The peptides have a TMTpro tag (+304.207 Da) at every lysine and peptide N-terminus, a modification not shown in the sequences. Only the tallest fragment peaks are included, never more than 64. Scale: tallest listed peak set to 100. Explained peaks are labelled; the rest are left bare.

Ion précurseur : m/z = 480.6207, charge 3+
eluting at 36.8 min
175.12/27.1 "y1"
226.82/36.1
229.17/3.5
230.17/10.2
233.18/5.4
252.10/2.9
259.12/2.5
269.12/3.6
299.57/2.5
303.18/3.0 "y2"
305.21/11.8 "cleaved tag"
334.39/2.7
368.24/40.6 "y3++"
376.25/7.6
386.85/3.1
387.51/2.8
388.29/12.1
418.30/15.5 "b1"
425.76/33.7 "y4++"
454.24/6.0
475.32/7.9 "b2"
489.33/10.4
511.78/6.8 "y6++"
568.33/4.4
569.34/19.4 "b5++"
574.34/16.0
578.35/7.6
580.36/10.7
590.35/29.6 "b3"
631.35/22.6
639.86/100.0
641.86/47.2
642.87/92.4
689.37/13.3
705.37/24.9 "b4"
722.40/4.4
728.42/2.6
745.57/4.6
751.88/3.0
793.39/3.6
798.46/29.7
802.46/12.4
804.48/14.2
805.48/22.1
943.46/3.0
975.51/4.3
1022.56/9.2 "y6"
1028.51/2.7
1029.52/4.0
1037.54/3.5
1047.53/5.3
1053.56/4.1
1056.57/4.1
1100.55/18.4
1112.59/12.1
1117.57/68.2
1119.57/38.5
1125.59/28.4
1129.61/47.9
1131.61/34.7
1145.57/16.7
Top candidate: LGDDKQR, confident, 99%
Share of listed intensity explained: 22% | Bond coverage: 6 of 6 | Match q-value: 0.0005 | Measured neutral mass: 1438.840 Da

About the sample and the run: Proteolysis was carried out with trypsin. Mass spectrometer: Orbitrap Fusion Lumos.